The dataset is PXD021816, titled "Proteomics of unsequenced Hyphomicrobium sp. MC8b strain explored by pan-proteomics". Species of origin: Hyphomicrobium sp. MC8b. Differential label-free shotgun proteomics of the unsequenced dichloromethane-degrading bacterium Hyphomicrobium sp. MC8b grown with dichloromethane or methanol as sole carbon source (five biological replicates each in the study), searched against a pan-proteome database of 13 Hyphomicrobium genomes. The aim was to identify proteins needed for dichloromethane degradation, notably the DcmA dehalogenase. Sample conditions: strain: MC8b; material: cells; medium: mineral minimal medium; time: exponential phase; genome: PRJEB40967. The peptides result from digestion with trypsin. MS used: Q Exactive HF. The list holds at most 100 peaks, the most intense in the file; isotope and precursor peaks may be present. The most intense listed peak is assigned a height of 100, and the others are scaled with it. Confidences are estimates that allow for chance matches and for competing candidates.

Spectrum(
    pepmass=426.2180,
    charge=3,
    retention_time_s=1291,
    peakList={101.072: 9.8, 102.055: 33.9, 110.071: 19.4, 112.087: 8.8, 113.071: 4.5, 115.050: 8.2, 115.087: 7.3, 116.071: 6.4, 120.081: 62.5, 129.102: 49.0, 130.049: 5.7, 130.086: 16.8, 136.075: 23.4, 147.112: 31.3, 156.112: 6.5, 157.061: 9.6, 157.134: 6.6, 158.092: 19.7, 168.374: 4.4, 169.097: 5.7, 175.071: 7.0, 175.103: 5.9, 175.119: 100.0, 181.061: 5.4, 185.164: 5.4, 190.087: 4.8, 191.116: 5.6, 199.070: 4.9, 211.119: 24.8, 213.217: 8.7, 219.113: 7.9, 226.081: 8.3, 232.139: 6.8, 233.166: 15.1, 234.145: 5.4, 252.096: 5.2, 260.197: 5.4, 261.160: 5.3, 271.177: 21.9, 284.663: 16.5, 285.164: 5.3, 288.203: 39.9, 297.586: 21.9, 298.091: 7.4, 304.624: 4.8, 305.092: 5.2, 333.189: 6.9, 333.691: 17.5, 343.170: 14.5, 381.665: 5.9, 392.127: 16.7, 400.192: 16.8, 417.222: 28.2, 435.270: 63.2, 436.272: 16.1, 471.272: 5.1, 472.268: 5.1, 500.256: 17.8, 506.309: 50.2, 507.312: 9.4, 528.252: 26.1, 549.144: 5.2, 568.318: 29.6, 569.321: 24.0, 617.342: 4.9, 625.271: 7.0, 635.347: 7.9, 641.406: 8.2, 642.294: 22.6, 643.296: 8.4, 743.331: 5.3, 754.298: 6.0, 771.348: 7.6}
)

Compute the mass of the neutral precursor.
The m/z less the proton mass (1.00728), all multiplied by 3, is 1275.632 Da.

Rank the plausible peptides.
ARN(deam)GQNEAFLR (almost certain, 98%)

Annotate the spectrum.
175.119 -> y1 | 288.203 -> y2 | 435.270 -> y3 | 506.309 -> y4 | 635.347 -> y5 | 343.170 -> b3 | 400.192 -> b4 | 528.252 -> b5 | 642.294 -> b6 | 771.348 -> b7 | 158.092 -> y1-NH3 | 271.177 -> y2-NH3 | 617.342 -> y5-H2O | 211.119 -> b2-NH3 | 625.271 -> b6-NH3 | 754.298 -> b7-NH3 | 500.256 -> a5 | 191.116 -> internal AF-CO | 219.113 -> internal AF | 233.166 -> internal FL-CO | 261.160 -> internal FL | 101.072 -> immonium Q | 102.055 -> immonium E | 112.087 -> immonium R-NH3 | 120.081 -> immonium F | 436.272 -> y3 iso1 | 507.312 -> y4 iso1 | 643.296 -> b6 iso1

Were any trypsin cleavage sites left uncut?
1 missed: after R2.